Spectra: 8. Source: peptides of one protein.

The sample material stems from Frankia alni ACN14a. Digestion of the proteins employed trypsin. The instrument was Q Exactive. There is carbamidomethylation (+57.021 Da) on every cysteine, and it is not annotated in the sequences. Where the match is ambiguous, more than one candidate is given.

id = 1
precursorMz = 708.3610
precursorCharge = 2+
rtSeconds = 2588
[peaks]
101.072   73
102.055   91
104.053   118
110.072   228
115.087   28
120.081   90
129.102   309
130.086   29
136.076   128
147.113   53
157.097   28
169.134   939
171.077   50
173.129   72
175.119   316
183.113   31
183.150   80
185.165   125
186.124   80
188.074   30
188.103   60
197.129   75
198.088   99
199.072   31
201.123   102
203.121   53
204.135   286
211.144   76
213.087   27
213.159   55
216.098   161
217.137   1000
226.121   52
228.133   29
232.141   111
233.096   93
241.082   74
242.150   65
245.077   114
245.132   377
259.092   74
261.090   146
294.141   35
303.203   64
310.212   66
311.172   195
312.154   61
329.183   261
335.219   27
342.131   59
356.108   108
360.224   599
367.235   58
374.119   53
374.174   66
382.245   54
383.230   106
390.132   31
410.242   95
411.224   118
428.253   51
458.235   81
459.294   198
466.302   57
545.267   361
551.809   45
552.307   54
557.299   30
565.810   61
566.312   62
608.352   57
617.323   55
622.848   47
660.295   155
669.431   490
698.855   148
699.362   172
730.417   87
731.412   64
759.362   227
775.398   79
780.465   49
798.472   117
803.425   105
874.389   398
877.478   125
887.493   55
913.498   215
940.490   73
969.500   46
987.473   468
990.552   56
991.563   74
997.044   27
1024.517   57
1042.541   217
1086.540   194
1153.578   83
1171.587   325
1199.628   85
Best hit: LMEEDEPLVGVGK (prob. 0.99)
Peaks accounted for: 147.113 -> y1, 204.135 -> y2, 303.203 -> y3, 360.224 -> y4, 459.294 -> y5, 669.431 -> y7, 335.219 -> y7^2, 798.472 -> y8, 913.498 -> y9, 1042.541 -> y10, 1171.587 -> y11, 245.132 -> b2, 374.174 -> b3, 129.102 -> y1-H2O, 130.086 -> y1-NH3, 186.124 -> y2-H2O, 780.465 -> y8-H2O, 1153.578 -> y11-H2O, 217.137 -> a2, 310.212 -> internal PLV, 342.131 -> internal DEP, 356.108 -> internal EED-H2O, 367.235 -> internal PLVG, 374.119 -> internal EED, 390.132 -> internal MEE, 466.302 -> internal PLVGV, 102.055 -> imm. E, 104.053 -> imm. M
Apparently also in the isolation window: QSLVLDVDSPEGR (2+), giving 175.119 -> y1, 216.098 -> b2, 232.141 -> y2, 329.183 -> b3, 428.253 -> b4, 458.235 -> y4, 545.267 -> y5, 660.295 -> y6, 759.362 -> y7, 874.389 -> y8, 987.473 -> y9, 1086.540 -> y10, 1199.628 -> y11

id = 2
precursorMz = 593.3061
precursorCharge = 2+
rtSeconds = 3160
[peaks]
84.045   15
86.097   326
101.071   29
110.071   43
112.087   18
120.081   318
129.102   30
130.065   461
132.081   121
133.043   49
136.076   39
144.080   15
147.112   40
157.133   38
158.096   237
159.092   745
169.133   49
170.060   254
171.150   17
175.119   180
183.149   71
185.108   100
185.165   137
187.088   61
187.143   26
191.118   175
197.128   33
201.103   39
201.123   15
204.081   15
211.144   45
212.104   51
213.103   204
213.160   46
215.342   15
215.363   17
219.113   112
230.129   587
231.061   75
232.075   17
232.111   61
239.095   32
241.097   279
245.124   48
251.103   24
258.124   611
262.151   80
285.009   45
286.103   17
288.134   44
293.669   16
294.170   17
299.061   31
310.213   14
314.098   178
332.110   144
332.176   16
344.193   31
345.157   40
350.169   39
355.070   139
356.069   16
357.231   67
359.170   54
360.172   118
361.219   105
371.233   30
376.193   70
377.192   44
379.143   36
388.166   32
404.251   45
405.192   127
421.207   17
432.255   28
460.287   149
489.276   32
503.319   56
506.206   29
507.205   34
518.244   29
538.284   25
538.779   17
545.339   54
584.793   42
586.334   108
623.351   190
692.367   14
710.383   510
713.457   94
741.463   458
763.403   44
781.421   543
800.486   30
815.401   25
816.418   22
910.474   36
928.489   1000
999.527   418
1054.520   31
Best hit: WAFASYVVSR (prob. 0.99)
Peaks accounted for: 175.119 -> y1, 262.151 -> y2, 361.219 -> y3, 460.287 -> y4, 623.351 -> y5, 710.383 -> y6, 781.421 -> y7, 928.489 -> y8, 999.527 -> y9, 258.124 -> b2, 405.192 -> b3, 245.124 -> y2-NH3, 344.193 -> y3-NH3, 692.367 -> y6-H2O, 763.403 -> y7-H2O, 910.474 -> y8-H2O, 230.129 -> a2, 584.793 -> precursor-NH3^2, 191.118 -> internal AF-CO, 219.113 -> internal AF, 251.103 -> internal SY, 350.169 -> internal SYV, 421.207 -> internal ASYV, 112.087 -> imm. R-NH3, 120.081 -> imm. F, 136.076 -> imm. Y, 159.092 -> imm. W
Apparently also in the isolation window: VIPNFM(ox)IQGGDPLGSGR (3+), giving 213.160 -> b2, 310.213 -> b3, 376.193 -> y4, 489.276 -> y5, 586.334 -> y6, 815.401 -> y9

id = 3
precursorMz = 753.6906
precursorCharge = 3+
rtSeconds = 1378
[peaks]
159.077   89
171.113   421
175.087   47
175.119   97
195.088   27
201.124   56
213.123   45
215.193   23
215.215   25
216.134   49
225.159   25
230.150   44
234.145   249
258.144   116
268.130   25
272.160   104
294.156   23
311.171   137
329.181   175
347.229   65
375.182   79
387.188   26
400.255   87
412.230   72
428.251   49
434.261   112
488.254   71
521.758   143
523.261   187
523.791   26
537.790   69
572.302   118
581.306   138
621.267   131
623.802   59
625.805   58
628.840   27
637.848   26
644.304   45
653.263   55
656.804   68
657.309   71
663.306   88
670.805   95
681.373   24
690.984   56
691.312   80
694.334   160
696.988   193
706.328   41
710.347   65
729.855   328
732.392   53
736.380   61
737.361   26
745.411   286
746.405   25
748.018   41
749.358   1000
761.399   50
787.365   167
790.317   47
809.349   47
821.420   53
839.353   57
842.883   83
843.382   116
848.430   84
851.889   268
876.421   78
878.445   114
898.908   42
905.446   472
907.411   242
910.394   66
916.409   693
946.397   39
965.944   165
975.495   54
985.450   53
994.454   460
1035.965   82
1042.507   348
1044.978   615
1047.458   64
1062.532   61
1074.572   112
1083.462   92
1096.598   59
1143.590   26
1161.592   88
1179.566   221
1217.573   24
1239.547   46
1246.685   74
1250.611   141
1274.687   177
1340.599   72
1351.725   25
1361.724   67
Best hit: AVTGVEEDAHAHHGVPESGFGR (prob. 0.99)
Peaks accounted for: 175.119 -> y1, 523.261 -> y5, 749.358 -> y7, 375.182 -> y7^2, 848.430 -> y8, 905.446 -> y9, 1042.507 -> y10, 521.758 -> y10^2, 1179.566 -> y11, 1250.611 -> y12, 625.805 -> y12^2, 694.334 -> y13^2, 729.855 -> y14^2, 787.365 -> y15^2, 851.889 -> y16^2, 916.409 -> y17^2, 965.944 -> y18^2, 994.454 -> y19^2, 663.306 -> y19^3, 1044.978 -> y20^2, 696.988 -> y20^3, 171.113 -> b2, 272.160 -> b3, 329.181 -> b4, 428.251 -> b5, 706.328 -> b14^2, 842.883 -> y16-H2O^2, 843.382 -> y16-NH3^2, 907.411 -> y17-H2O^2, 985.450 -> y19-H2O^2, 1035.965 -> y20-H2O^2, 311.171 -> b4-H2O, 400.255 -> a5, 748.018 -> precursor-NH3^3, 159.077 -> internal TG, 195.088 -> internal HG, 201.124 -> internal VT, 258.144 -> internal VTG, 294.156 -> internal HGV, 387.188 -> internal TGVE
Apparently also in the isolation window: RPGTPPAGSGPVSLSK (2+), giving 234.145 -> y2, 347.229 -> y3, 412.230 -> b4, 434.261 -> y4, 878.445 -> b10, 975.495 -> b11, 1074.572 -> b12, 1096.598 -> y12, 1274.687 -> b14, 1351.725 -> y15, 1361.724 -> b15

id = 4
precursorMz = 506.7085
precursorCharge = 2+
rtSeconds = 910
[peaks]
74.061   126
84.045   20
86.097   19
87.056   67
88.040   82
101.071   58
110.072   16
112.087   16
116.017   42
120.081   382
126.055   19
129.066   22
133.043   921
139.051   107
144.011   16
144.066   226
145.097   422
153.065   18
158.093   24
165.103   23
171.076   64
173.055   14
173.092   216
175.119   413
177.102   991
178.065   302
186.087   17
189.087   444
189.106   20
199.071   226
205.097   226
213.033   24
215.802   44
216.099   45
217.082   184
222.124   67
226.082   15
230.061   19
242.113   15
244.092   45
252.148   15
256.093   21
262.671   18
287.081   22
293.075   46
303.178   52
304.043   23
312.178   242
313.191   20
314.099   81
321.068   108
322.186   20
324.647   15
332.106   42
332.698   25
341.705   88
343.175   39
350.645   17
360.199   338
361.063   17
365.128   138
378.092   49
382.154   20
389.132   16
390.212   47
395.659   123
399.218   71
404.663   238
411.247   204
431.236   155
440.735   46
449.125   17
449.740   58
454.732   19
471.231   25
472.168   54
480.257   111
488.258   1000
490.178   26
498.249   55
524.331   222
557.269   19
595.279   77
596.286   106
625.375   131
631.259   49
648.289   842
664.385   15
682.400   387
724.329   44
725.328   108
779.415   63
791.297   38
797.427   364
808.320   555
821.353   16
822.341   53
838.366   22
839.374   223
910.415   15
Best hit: GFCCGAGGAR (prob. 0.99)
Peaks accounted for: 175.119 -> y1, 303.178 -> y3, 360.199 -> y4, 431.236 -> y5, 488.258 -> y6, 648.289 -> y7, 324.647 -> y7^2, 808.320 -> y8, 404.663 -> y8^2, 205.097 -> b2, 365.128 -> b3, 158.093 -> y1-NH3, 343.175 -> y4-NH3, 471.231 -> y6-NH3, 631.259 -> y7-NH3, 791.297 -> y8-NH3, 177.102 -> a2, 101.071 -> internal GA-CO, 129.066 -> internal GA, 186.087 -> internal GAG, 293.075 -> internal CC-CO, 321.068 -> internal CC, 378.092 -> internal CCG, 449.125 -> internal CCGA, 112.087 -> imm. R-NH3, 120.081 -> imm. F, 133.043 -> imm. C(cam)
Apparently also in the isolation window: DTDGTLVHR (2+), giving 217.082 -> b2, 312.178 -> y2, 389.132 -> b4, 411.247 -> y3, 490.178 -> b5, 524.331 -> y4, 625.375 -> y5, 682.400 -> y6, 797.427 -> y7

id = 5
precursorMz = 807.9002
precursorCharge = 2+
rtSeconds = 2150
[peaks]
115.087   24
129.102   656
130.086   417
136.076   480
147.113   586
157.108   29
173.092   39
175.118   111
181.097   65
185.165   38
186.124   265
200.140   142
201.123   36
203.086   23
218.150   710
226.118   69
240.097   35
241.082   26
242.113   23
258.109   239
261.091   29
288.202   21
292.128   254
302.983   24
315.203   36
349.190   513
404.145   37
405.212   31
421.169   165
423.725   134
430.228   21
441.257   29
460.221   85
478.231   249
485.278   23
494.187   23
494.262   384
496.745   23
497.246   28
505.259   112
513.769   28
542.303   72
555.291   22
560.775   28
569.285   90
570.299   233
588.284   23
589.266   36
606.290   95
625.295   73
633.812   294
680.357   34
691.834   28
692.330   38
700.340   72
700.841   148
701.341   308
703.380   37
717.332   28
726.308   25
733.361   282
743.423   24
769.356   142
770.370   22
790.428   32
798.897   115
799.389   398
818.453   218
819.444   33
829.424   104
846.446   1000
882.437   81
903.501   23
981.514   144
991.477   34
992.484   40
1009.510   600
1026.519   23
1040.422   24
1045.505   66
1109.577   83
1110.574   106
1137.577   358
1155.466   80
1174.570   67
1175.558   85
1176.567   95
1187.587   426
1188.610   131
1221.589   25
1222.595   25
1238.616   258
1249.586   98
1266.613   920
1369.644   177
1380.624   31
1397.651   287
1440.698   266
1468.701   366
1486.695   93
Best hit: RLGNEYLYQEMAK (prob. 0.99)
Peaks accounted for: 147.113 -> y1, 218.150 -> y2, 349.190 -> y3, 478.231 -> y4, 606.290 -> y5, 769.356 -> y6, 882.437 -> y7, 1045.505 -> y8, 441.257 -> b4, 570.299 -> b5, 733.361 -> b6, 846.446 -> b7, 423.725 -> b7^2, 1009.510 -> b8, 505.259 -> b8^2, 1137.577 -> b9, 569.285 -> b9^2, 1266.613 -> b10, 633.812 -> b10^2, 1397.651 -> b11, 1468.701 -> b12, 129.102 -> y1-H2O, 130.086 -> y1-NH3, 200.140 -> y2-H2O, 201.123 -> y2-NH3, 460.221 -> y4-H2O, 588.284 -> y5-H2O, 589.266 -> y5-NH3, 1440.698 -> y12-H2O, 829.424 -> b7-NH3, 992.484 -> b8-NH3, 496.745 -> b8-NH3^2, 560.775 -> b9-NH3^2, 1249.586 -> b10-NH3, 625.295 -> b10-NH3^2, 1380.624 -> b11-NH3, 542.303 -> a5, 818.453 -> a7, 981.514 -> a8, 1109.577 -> a9, 1238.616 -> a10, 798.897 -> precursor-H2O^2, 799.389 -> precursor-NH3^2, 203.086 -> internal MA, 240.097 -> internal QE-H2O, 258.109 -> internal QE, 261.091 -> internal EM, 292.128 -> internal YQ, 405.212 -> internal LYQ, 421.169 -> internal YQE, 136.076 -> imm. Y, 497.246 -> b8-NH3^2 iso1, 1110.574 -> a9 iso1

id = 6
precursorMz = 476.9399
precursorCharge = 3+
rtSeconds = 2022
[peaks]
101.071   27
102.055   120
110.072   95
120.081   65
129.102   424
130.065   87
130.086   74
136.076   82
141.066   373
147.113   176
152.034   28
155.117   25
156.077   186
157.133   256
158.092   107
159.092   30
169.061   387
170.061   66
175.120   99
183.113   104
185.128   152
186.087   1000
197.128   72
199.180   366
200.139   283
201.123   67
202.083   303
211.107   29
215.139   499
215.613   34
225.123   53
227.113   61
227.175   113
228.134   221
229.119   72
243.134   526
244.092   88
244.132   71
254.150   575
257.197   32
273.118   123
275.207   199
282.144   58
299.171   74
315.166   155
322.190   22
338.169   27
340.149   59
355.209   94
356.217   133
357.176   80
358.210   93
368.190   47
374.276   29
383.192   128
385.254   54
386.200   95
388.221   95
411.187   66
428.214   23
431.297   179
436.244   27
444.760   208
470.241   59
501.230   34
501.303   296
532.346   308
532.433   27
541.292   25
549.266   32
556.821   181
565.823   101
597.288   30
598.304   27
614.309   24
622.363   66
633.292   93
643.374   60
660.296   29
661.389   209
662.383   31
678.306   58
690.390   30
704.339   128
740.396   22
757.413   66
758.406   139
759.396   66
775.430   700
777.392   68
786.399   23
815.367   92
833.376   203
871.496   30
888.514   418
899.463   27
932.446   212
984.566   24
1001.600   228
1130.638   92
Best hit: ANIELLNETGVKK (prob. 0.99)
Peaks accounted for: 147.113 -> y1, 275.207 -> y2, 374.276 -> y3, 431.297 -> y4, 532.346 -> y5, 661.389 -> y6, 775.430 -> y7, 388.221 -> y7^2, 888.514 -> y8, 444.760 -> y8^2, 1001.600 -> y9, 501.303 -> y9^2, 1130.638 -> y10, 565.823 -> y10^2, 622.363 -> y11^2, 186.087 -> b2, 299.171 -> b3, 428.214 -> b4, 541.292 -> b5, 129.102 -> y1-H2O, 130.086 -> y1-NH3, 257.197 -> y2-H2O, 643.374 -> y6-H2O, 322.190 -> y6-H2O^2, 757.413 -> y7-H2O, 758.406 -> y7-NH3, 436.244 -> y8-NH3^2, 984.566 -> y9-NH3, 556.821 -> y10-H2O^2, 169.061 -> b2-NH3, 282.144 -> b3-NH3, 411.187 -> b4-NH3, 158.092 -> a2, 199.180 -> internal LL-CO, 200.139 -> internal NI-CO, 215.139 -> internal IE-CO, 225.123 -> internal IE-H2O, 227.175 -> internal LL, 228.134 -> internal NI, 243.134 -> internal IE, 244.092 -> internal NE, 356.217 -> internal IEL, 357.176 -> internal NIE, 102.055 -> imm. E
Apparently also in the isolation window: IASNIVEAYDKAH (3+), giving 156.077 -> y1, 185.128 -> b2, 227.113 -> y2, 355.209 -> y3, 386.200 -> b4, 704.339 -> y6, 833.376 -> y7, 932.446 -> y8

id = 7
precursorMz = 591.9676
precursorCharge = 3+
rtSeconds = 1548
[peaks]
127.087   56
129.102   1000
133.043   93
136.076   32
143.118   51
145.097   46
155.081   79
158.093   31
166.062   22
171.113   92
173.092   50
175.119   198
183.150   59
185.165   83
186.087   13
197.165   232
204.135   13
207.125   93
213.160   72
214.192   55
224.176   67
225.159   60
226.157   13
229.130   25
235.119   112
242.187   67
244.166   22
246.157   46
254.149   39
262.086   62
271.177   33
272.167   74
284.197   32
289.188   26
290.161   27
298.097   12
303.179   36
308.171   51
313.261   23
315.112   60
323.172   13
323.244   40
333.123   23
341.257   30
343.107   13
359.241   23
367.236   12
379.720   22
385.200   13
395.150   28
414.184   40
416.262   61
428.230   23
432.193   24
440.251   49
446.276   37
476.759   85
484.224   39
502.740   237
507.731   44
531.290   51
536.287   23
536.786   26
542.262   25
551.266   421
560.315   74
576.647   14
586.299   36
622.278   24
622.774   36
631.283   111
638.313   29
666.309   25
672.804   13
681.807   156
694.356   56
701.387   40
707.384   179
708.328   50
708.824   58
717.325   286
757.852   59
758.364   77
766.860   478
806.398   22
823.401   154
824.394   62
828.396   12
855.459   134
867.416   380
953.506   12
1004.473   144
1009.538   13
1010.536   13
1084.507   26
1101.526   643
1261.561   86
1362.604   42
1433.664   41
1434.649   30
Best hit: KIVATCPHCFNSLAR (prob. 0.99)
Peaks accounted for: 175.119 -> y1, 246.157 -> y2, 359.241 -> y3, 446.276 -> y4, 560.315 -> y5, 707.384 -> y6, 867.416 -> y7, 1004.473 -> y8, 502.740 -> y8^2, 1101.526 -> y9, 551.266 -> y9^2, 1261.561 -> y10, 631.283 -> y10^2, 1362.604 -> y11, 681.807 -> y11^2, 717.325 -> y12^2, 766.860 -> y13^2, 823.401 -> y14^2, 242.187 -> b2, 341.257 -> b3, 708.328 -> b12^2, 158.093 -> y1-NH3, 229.130 -> y2-NH3, 1084.507 -> y9-NH3, 542.262 -> y9-H2O^2, 622.278 -> y10-H2O^2, 622.774 -> y10-NH3^2, 672.804 -> y11-H2O^2, 757.852 -> y13-H2O^2, 224.176 -> b2-H2O, 225.159 -> b2-NH3, 323.244 -> b3-H2O, 214.192 -> a2, 313.261 -> a3, 586.299 -> precursor-NH3^3, 143.118 -> internal VA-CO, 145.097 -> internal AT-CO, 155.081 -> internal AT-H2O, 171.113 -> internal VA, 173.092 -> internal AT, 185.165 -> internal IV-CO, 207.125 -> internal PH-CO, 213.160 -> internal IV, 235.119 -> internal PH, 262.086 -> internal TC, 284.197 -> internal IVA, 298.097 -> internal HC, 315.112 -> internal ATC-H2O, 333.123 -> internal ATC, 395.150 -> internal CPH, 432.193 -> internal VATC, 133.043 -> imm. C(cam), 708.824 -> b12^2 iso1

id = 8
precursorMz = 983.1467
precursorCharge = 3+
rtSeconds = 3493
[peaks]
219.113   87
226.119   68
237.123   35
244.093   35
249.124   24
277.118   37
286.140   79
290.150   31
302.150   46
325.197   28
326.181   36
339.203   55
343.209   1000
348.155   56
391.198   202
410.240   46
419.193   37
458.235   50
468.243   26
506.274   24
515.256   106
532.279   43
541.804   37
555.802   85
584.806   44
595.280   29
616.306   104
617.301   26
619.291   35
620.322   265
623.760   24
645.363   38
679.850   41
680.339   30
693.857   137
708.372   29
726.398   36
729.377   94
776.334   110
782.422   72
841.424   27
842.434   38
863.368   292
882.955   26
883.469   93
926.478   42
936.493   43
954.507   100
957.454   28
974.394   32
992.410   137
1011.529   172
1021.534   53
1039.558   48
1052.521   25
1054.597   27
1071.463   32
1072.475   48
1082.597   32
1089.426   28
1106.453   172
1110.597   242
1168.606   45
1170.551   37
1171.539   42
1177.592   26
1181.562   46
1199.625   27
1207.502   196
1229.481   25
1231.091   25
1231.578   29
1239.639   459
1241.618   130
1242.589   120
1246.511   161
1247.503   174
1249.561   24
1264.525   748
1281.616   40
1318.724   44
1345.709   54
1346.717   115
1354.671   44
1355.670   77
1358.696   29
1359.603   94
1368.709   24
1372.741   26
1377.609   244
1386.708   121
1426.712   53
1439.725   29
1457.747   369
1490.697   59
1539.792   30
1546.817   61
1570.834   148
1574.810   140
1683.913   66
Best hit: AFAELLHTAGVEFAILGTNESCTGDPAR (prob. 0.99)
Peaks accounted for: 343.209 -> y3, 458.235 -> y4, 515.256 -> y5, 616.306 -> y6, 776.334 -> y7, 863.368 -> y8, 992.410 -> y9, 1106.453 -> y10, 1207.502 -> y11, 1264.525 -> y12, 1377.609 -> y13, 1490.697 -> y14, 219.113 -> b2, 290.150 -> b3, 419.193 -> b4, 532.279 -> b5, 645.363 -> b6, 782.422 -> b7, 883.469 -> b8, 954.507 -> b9, 1011.529 -> b10, 1110.597 -> b11, 555.802 -> b11^2, 1239.639 -> b12, 620.322 -> b12^2, 1386.708 -> b13, 693.857 -> b13^2, 1457.747 -> b14, 729.377 -> b14^2, 1570.834 -> b15, 1683.913 -> b16, 325.197 -> y3-H2O, 326.181 -> y3-NH3, 249.124 -> y5-H2O^2, 974.394 -> y9-H2O, 1089.426 -> y10-NH3, 1246.511 -> y12-H2O, 1247.503 -> y12-NH3, 623.760 -> y12-H2O^2, 1359.603 -> y13-H2O, 936.493 -> b9-H2O, 1368.709 -> b13-H2O, 1439.725 -> b14-H2O, 391.198 -> a4, 1082.597 -> a11, 244.093 -> internal NE, 277.118 -> internal EF, 286.140 -> internal GVE, 348.155 -> internal FAE
Apparently also in the isolation window: SLPQLAIAVDDDGFLYAR (2+), giving 726.398 -> y6, 841.424 -> y7, 1170.551 -> y10, 1354.671 -> y12

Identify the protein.
4Fe-4S ferredoxin-type domain-containing protein (FRAAL6636, Q0RBC7).

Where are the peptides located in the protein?
WAFASYVVSR (183-192), LMEEDEPLVGVGK (260-272), AVTGVEEDAHAHHGVPESGFGR (341-362), AFAELLHTAGVEFAILGTNESCTGDPAR (498-525), RLGNEYLYQEMAK (526-538), ANIELLNETGVKK (539-551), KIVATCPHCFNSLAR (551-565), GFCCGAGGAR (642-651).

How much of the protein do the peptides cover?
The peptides include 123 of the 733 residues of the protein (17%).